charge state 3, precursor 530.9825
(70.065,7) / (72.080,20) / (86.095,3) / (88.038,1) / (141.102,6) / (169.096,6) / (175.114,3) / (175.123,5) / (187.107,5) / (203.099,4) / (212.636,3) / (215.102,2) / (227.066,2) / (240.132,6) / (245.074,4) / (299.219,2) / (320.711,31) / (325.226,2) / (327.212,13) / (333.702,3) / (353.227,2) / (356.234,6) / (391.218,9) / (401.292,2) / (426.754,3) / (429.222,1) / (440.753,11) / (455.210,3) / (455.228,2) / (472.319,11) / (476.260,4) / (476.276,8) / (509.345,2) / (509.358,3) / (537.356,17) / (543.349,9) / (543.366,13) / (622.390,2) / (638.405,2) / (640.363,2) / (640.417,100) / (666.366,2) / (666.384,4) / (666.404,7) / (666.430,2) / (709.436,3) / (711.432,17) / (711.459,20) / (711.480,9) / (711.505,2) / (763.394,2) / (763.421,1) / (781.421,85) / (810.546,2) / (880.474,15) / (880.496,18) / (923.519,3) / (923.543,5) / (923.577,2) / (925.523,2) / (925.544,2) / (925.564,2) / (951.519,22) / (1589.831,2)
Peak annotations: {"y3": 401.292, "y4": 472.319, "y5": 543.366, "y6": 640.417, "y6²⁺": 320.711, "y7": 711.459, "y7²⁺": 356.234, "y9": 925.544, "b3": 327.212, "b4²⁺": 212.636, "b5": 537.356, "b6": 666.384, "b6²⁺": 333.702, "b7": 781.421, "b7²⁺": 391.218, "b8": 880.496, "b8²⁺": 440.753, "b9": 951.519, "b9²⁺": 476.260, "b7-H2O": 763.421, "a3": 299.219, "a5": 509.358, "a6": 638.405, "internal AP-CO": 141.102, "internal AP": 169.096, "internal DV-CO": 187.107, "internal DV": 215.102, "immonium P": 70.065, "immonium V": 72.080, "immonium L/I": 86.095}
Candidate sequences:
1) RGLPLEDVAPAALLR - 0.99
Modifications: none
Intensity explained: 76%
Bond coverage: 10 of 14
Organism: Streptomyces globisporus
Order not fixed by the main ion series: R1-L3, L13-R15

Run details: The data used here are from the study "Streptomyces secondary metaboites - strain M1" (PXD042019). Sample from Streptomyces globisporus. Sample details: strain: M1 (rhizosphere isolate); material: mycelium (intracellular proteins); time: 3 days; extract: tryptic/Lys-C peptides of TCA-precipitated protein. The peptides result from digestion with trypsin. The mass spectrometer was TripleTOF 5600.